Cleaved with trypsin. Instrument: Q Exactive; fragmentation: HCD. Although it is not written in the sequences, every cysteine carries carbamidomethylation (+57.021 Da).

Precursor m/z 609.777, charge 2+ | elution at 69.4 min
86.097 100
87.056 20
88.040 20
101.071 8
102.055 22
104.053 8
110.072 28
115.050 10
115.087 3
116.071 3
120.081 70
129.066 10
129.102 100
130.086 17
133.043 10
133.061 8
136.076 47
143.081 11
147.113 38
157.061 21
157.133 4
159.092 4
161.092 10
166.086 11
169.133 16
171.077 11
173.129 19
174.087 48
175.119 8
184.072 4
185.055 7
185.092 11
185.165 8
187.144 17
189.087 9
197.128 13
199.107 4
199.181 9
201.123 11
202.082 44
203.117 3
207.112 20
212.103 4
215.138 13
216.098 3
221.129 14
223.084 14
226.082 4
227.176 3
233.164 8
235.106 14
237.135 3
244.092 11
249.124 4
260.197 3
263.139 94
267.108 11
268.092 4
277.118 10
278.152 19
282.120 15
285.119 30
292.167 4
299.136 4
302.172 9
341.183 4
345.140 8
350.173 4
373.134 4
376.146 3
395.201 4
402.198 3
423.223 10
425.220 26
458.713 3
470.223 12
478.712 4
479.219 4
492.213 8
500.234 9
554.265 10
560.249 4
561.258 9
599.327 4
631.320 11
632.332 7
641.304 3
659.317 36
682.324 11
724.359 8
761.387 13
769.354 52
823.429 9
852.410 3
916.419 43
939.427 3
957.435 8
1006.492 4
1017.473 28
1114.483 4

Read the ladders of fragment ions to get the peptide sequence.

The precursor at m/z 609.777, charge 2+, has a neutral mass of 1217.539 Da.

y series from the C-terminal end, starting value H2O + H+ (19.018):
y1 147.113: +128.095 = K
y2 278.152: +131.039 = M
y3 425.220: +147.068 = F
y4 554.265: +129.045 = E
y5 682.324: +128.059 = Q
y6 769.354: +87.030 = S
y7 916.419: +147.065 = F
y8 1017.473: +101.054 = T
From the end of the y ladder to the whole peptide (MH+): 201.07 = maybe N + S; order not shown

Sequence with mass gaps: {201.07}TFSQEFMK.

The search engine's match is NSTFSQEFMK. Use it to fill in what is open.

201.07 = NS (calculated 201.075)
Calculated mass 1217.539 Da; observed 1217.539 Da.

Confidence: 0.99
Labelled peaks:
- 129.102: y1-H2O
- 120.081: immonium F
- 769.354: y6
- 174.087: a2
- 202.082: b2
- 916.419: y7
- 147.113: y1
- 285.119: b3-H2O
- 1017.473: y8
- 425.220: y3
- 102.055: immonium E
- 87.056: a1
- 278.152: y2
- 130.086: y1-NH3
- 682.324: y5
- 554.265: y4
- 500.234: y8-H2O++
- 101.071: immonium Q
- 104.053: immonium M
- 345.140: internal SQE
- 185.055: b2-NH3
- 184.072: b2-H2O
- 458.713: y7++